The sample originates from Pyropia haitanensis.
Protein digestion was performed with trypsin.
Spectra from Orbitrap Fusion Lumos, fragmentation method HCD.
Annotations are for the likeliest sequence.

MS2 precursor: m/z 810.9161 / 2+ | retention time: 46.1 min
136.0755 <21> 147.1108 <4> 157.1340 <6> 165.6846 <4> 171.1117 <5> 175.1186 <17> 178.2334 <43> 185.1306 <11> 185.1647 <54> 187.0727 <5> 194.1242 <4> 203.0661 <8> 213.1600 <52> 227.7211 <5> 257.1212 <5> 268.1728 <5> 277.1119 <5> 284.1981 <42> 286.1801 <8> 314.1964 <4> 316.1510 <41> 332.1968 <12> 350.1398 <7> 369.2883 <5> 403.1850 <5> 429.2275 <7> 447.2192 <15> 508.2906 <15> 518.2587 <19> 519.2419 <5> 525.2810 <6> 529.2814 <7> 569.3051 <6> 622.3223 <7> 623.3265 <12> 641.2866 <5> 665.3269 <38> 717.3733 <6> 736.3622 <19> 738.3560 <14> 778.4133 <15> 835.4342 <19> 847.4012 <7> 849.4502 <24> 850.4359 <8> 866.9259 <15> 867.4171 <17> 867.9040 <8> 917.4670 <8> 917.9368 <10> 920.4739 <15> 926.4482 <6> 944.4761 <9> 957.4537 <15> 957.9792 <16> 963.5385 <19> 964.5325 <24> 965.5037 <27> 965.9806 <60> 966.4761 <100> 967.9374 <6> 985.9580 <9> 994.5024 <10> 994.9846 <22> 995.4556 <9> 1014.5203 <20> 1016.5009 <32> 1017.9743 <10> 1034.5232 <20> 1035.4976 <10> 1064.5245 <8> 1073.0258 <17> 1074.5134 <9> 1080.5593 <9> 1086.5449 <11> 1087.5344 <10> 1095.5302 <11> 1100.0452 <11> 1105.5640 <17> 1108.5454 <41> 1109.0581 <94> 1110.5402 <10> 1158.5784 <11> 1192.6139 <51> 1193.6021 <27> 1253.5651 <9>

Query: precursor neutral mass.
1619.818 Da, where the mass equals 2 times (m/z − 1.00728).

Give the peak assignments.
y(1) at 147.1108, y(3) at 332.1968, y(4) at 447.2192, y(5) at 518.2587, y(6) at 665.3269, y(7) at 778.4133, y(8) at 849.4502, y(9) at 920.4739, y(10) at 1034.5232, y(11) at 1105.5640, y(12) at 1192.6139, b(2) at 203.0661, b(3) at 316.1510, b(4) at 429.2275, y(10)-H2O at 1016.5009, y(11)-H2O at 1087.5344, b(11)-NH3 at 1086.5449

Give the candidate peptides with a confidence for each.
SDLLSANAAIFADQGK
P(correct): 99%